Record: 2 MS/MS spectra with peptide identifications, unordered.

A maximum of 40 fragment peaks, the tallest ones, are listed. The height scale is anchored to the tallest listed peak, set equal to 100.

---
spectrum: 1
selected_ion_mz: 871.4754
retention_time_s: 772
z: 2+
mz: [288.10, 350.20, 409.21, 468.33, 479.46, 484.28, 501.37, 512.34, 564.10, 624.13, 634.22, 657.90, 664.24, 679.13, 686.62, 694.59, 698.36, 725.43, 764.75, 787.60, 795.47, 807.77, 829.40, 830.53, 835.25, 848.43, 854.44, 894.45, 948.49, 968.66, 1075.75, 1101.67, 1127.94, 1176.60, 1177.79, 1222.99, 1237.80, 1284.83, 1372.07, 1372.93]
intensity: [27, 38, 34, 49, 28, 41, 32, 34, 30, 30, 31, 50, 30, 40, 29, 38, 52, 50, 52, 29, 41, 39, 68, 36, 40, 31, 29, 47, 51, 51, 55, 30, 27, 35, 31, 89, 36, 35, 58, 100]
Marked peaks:
634.22  y5
848.43  y7 +TL
1075.75  y9 +QV
1176.60  y10 +T
1372.93  y12 +PV
807.77  y15^2 +VAA
795.47  b9
894.45  b10 +V
1237.80  b13 +TLQ(deam)
1177.79  y10 iso1
Rank 1: AGVAAPVTQVTLQ(deam)TTQR
Probability correct: 0.90
Alternative assignments: AGVAAPVTQVTLQTTQ(deam)R, probability 0.10
The peaks do not settle the modification site.
Chemical formula: C74H128N22O26 | Theoretical neutral mass: 1740.9370 Da | Residues whose order the peaks leave open: A1-G2, V3-A5, P6-V7, T11-L12, T14-R17

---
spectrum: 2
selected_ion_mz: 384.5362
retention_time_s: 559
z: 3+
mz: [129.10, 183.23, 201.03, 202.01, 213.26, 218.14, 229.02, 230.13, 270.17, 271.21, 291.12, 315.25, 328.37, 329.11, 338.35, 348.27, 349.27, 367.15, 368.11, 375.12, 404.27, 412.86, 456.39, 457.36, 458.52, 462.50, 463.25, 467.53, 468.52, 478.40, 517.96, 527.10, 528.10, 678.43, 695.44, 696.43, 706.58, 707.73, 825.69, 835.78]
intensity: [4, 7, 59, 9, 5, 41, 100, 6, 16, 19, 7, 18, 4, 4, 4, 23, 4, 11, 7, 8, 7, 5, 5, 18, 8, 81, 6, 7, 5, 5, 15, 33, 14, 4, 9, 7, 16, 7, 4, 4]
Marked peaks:
218.14  y2 +AK
404.27  y4 +GE
695.44  y6 +YK
348.27  y6^2
412.86  y7^2 +E
462.50  y8^2 +V
527.10  y9^2 +Q(deam)
229.02  b2 +VQ(deam)
328.37  b3 +V
457.36  b4 +E
375.12  b6^2 +YK
129.10  y1-18
678.43  y6-17
517.96  y9-18^2
201.03  a2
Rank 1: VQ(deam)VEYKGEAK
Probability correct: 0.99
Chemical formula: C51H82N12O18 | Theoretical neutral mass: 1150.5870 Da | Residues whose order the peaks leave open: Y5-K6, G7-E8, A9-K10

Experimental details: Digestion protease: trypsin. MS/MS acquired on LTQ Orbitrap Elite. Low-resolution MS/MS; allow 0.5 m/z on fragment masses.